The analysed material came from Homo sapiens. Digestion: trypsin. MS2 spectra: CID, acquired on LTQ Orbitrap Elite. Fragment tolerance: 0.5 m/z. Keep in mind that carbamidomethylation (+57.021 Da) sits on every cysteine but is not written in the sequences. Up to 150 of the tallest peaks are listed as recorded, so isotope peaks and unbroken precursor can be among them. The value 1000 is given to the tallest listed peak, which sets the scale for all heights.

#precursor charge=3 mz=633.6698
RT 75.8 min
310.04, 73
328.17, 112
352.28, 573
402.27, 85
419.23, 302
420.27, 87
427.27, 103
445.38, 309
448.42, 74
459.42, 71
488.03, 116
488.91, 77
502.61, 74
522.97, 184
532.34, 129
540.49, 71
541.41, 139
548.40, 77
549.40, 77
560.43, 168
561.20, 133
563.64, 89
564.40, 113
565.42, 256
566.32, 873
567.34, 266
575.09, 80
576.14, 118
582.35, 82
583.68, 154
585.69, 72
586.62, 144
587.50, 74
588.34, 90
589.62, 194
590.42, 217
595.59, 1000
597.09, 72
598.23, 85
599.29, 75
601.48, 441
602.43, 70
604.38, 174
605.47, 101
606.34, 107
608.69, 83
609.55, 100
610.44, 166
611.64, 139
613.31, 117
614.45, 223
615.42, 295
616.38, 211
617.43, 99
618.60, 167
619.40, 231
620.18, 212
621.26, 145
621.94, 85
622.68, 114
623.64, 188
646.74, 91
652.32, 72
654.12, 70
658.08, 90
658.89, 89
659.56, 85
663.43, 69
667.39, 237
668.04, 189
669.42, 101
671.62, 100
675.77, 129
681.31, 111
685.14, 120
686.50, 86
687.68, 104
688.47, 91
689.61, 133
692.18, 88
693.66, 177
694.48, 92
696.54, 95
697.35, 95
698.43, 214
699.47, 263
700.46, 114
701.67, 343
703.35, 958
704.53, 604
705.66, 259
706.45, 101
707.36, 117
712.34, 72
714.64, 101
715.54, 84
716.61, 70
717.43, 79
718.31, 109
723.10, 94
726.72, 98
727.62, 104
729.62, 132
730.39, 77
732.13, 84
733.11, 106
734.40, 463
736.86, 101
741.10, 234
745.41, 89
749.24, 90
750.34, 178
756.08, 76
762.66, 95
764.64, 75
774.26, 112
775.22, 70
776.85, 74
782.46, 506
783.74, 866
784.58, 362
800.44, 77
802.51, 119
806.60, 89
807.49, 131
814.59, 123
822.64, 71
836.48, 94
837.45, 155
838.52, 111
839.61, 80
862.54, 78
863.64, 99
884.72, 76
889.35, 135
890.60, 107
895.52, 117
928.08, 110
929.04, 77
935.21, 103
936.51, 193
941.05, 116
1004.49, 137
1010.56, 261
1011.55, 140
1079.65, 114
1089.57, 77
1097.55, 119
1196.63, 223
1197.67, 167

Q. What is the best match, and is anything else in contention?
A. RVYISYLDSVHFFRP, 0.99

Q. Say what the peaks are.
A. 566.32 [y4]; 703.35 [y5 +H]; 352.28 [y5^2+]; 802.51 [y6 +V]; 445.38 [y7^2+ +S]; 1004.49 [y8 +D]; 822.64 [y13^2+]; 532.34 [b4]; 619.40 [b5 +S]; 782.46 [b6 +Y]; 895.52 [b7 +L]; 448.42 [b7^2+]; 1010.56 [b8 +D]; 1097.55 [b9 +S]; 1196.63 [b10 +V]; 667.39 [b11^2+ +H]; 814.59 [b13^2+ +FF]; 595.59 [b14^3+ +R]; 548.40 [y4-H2O]; 419.23 [y3 or b3]; 741.10 [y12^2+ or b12^2+]; 567.34 [y4 isotope]; 1011.55 [b8 isotope]; 1197.67 [b10 isotope]

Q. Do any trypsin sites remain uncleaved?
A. 1, after R1.

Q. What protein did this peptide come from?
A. Histone acetyltransferase p300 (EP300, Q09472), residues 1392 to 1406.

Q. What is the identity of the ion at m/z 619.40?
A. The m/z 619.40 peak is b5, meaning the first 5 residues (RVYIS), charge 1+.